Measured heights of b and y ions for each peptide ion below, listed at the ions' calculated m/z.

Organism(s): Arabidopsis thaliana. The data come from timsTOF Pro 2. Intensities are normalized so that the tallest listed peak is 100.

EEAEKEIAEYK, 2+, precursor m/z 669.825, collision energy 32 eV
330.130; 69% b3
439.219; 63% y3
459.172; 58% b4
587.267; 39% b5
623.340; 36% y5
716.310; 15% b6
752.383; 70% y6
880.477; 100% y7
900.431; 46% b8
1009.520; 42% y8
1029.474; 20% b9
1080.557; 16% y9
1192.537; 28% b10

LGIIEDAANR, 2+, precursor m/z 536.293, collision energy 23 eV
289.162; 87% y2
431.236; 87% y4
546.263; 100% y5
675.306; 53% y6
788.390; 88% y7
897.468; 70% b9
901.474; 41% y8
958.495; 25% y9

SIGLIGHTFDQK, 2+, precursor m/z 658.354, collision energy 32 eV
258.145; 100% b3
371.229; 97% b4
537.267; 75% y4
638.314; 96% y5
775.373; 35% y6
779.441; 57% b8
832.395; 81% y7
945.479; 68% y8
1041.536; 39% b10
1058.563; 52% y9

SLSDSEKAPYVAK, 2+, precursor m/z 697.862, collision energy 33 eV
218.150; 86% y2
577.334; 41% y5
619.257; 69% b6
648.372; 60% y6
776.466; 28% y7
818.389; 100% b8
915.442; 88% b9
1078.505; 72% b10
1107.568; 62% y10
1177.573; 48% b11
1194.600; 38% y11

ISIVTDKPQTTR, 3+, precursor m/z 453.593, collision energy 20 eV
377.214; 72% y3
473.751; 51% y8²⁺
523.285; 95% y9²⁺
579.828; 100% y10²⁺
602.326; 73% y5
623.344; 91% y11²⁺
730.421; 53% y6
845.448; 50% y7
946.495; 75% y8

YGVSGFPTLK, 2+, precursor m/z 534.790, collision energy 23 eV
458.297; 75% y4
605.366; 58% y5
662.387; 100% y6
749.419; 76% y7
848.488; 85% y8
905.509; 71% y9

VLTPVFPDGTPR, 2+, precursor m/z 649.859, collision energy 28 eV
314.207; 62% b3
430.241; 49% y4
642.321; 88% y6
789.389; 77% y7
888.457; 30% y8
985.510; 100% y9
1086.558; 50% y10

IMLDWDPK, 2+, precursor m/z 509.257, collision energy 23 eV
244.166; 84% y2
245.132; 68% b2
545.272; 52% y4
660.299; 35% y5
773.383; 100% y6
774.349; 51% b6
904.423; 48% y7

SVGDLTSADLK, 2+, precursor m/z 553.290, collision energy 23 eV
359.156; 90% b4
533.293; 62% y5
573.288; 48% b6
634.341; 45% y6
747.425; 100% y7
862.452; 63% y8
919.473; 93% y9

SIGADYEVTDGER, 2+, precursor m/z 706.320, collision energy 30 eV
258.145; 100% b3
329.182; 36% b4
361.183; 58% y3
476.210; 53% y4
577.258; 36% y5
607.272; 17% b6
676.326; 41% y6
736.315; 100% b7
805.369; 32% y7
968.432; 29% y8
1083.459; 36% y9
1154.496; 54% y10
1211.517; 39% y11

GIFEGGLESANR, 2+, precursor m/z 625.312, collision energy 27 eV
289.162; 53% y2
318.181; 48% b3
447.231; 67% y4
504.245; 53% b5
576.274; 66% y5
674.351; 100% b7
689.358; 48% y6
746.379; 51% y7
803.393; 93% b8
803.401; 75% y8
932.443; 43% y9
1079.512; 61% y10

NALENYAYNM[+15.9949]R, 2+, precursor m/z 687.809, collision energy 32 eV
299.171; 47% b3
428.214; 73% b4
436.197; 80% y3
599.261; 32% y4
670.298; 100% y5
705.320; 90% b6
833.361; 44% y6
947.404; 55% y7
1076.447; 47% y8
1189.531; 54% y9
1200.499; 60% b10

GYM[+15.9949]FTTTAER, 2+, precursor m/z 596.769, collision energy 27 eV
368.127; 62% b3
375.199; 47% y3
476.246; 16% y4
577.294; 100% y5
678.342; 56% y6
825.410; 72% y7
972.445; 37% y8
1018.419; 46% b9

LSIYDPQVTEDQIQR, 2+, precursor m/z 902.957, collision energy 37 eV
201.123; 77% b2
477.271; 75% b4
544.320; 38% y4
592.298; 52% b5
659.347; 76% y5
689.350; 41% b6
788.390; 59% y6
817.409; 55% b7
889.437; 82% y7
916.477; 38% b8
988.506; 80% y8
1116.564; 77% y9
1213.617; 100% y10
1328.644; 57% y11
1491.707; 7% y12